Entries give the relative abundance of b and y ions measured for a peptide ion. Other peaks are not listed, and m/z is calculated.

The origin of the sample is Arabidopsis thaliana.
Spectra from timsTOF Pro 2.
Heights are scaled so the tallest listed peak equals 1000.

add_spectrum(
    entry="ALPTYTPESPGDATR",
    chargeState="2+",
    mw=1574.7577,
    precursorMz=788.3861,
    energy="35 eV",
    msms={383.229: (571, "b4"), 546.292: (654, "b5"), 616.305: (767, "y6"), 647.340: (654, "b6"), 703.337: (1000, "y7"), 832.380: (699, "y8"), 929.432: (662, "y9"), 1030.480: (737, "y10"), 1193.543: (684, "y11"), 1294.591: (451, "y12")}
)

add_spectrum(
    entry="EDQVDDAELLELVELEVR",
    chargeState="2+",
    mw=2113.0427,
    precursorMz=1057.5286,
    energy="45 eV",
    msms={274.187: (536, "y2"), 373.135: (636, "b3"), 403.230: (498, "y3"), 472.204: (655, "b4"), 516.314: (651, "y4"), 587.231: (378, "b5"), 645.357: (440, "y5"), 702.258: (292, "b6"), 744.425: (359, "y6"), 857.509: (1000, "y7"), 902.337: (483, "b8"), 986.552: (239, "y8"), 1015.421: (263, "b9"), 1099.636: (397, "y9"), 1128.505: (258, "b10"), 1212.720: (479, "y10"), 1257.548: (53, "b11"), 1341.762: (612, "y11"), 1370.632: (292, "b12"), 1412.800: (254, "y12")}
)

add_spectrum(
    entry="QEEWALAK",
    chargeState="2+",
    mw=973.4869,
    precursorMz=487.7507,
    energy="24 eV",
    msms={218.150: (346, "y2"), 331.234: (748, "y3"), 402.271: (480, "y4"), 588.350: (1000, "y5"), 644.267: (527, "b5"), 717.393: (165, "y6"), 846.436: (590, "y7")}
)

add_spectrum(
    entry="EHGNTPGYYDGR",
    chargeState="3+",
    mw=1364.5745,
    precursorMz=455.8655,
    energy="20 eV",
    msms={267.109: (403, "b2"), 347.167: (606, "y3"), 414.188: (918, "y7^2"), 438.173: (563, "b4"), 510.231: (1000, "y4"), 539.221: (372, "b5"), 673.294: (225, "y5"), 693.295: (433, "b7"), 730.315: (593, "y6"), 827.368: (502, "y7"), 856.358: (303, "b8")}
)

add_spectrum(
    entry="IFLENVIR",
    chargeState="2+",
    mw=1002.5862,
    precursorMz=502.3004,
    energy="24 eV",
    msms={374.244: (400, "b3"), 501.314: (291, "y4"), 630.357: (504, "y5"), 743.441: (1000, "y6"), 890.509: (191, "y7")}
)